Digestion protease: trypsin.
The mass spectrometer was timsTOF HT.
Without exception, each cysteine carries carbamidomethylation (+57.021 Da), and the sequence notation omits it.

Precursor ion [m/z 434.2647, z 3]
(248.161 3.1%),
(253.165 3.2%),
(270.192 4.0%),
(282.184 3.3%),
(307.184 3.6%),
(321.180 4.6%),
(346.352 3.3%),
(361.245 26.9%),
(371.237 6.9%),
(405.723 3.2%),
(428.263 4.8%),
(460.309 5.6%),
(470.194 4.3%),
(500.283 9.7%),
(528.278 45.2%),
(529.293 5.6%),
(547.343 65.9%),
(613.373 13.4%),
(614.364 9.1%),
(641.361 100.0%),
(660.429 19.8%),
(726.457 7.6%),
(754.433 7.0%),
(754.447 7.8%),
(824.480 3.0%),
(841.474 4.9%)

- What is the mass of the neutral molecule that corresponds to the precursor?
  Neutral mass: 1299.772 Da; formula: (m/z − 1.00728) × 3.

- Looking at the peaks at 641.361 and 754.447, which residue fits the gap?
  The spacing comes out at 113.086. That corresponds to leucine or isoleucine (L/I), residue mass 113.084.

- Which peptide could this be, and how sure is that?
  LREELISVLTK, almost certain, 99%

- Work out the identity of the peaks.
  248.161 = y2, 253.165 = b2-NH3, 270.192 = b2, 321.180 = b5 2+, 361.245 = y3, 371.237 = a3, 428.263 = parent-H2O 3+, 460.309 = y4, 500.283 = a4, 528.278 = b4, 547.343 = y5, 641.361 = b5, 660.429 = y6, 754.447 = b6, 841.474 = b7